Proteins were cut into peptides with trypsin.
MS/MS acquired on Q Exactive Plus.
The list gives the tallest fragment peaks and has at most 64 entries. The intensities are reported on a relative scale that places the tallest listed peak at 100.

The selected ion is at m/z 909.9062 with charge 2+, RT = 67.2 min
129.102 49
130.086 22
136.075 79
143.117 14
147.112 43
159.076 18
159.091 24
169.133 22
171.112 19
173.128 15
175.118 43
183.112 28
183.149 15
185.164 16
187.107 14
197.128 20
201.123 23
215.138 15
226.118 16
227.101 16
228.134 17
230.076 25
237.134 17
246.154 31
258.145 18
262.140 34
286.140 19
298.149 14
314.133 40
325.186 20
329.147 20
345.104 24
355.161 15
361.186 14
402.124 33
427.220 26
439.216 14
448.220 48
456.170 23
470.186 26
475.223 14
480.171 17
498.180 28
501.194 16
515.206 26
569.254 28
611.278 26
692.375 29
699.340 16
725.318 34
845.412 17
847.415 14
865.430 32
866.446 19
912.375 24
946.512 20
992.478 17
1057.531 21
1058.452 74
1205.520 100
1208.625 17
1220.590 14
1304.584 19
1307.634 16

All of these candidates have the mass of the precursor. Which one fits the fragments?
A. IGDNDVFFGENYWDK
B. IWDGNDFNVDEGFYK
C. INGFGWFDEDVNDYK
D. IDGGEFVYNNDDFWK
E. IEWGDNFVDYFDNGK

Candidate A, IGDNDVFFGENYWDK.

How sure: 99%
Peaks accounted for: 129.102 y1-H2O | 130.086 y1-NH3 | 136.075 Y immonium | 143.117 a2 | 147.112 y1 | 159.091 W immonium | 171.112 b2 | 258.145 a3 | 262.140 y2 | 286.140 b3 | 329.147 internal-NDV | 345.104 internal-DND | 402.124 internal-GDND | 448.220 y3 | 498.180 b5-NH3 | 515.206 b5 | 611.278 y4 | 725.318 y5 | 1058.452 y8 | 1205.520 y9 | 1304.584 y10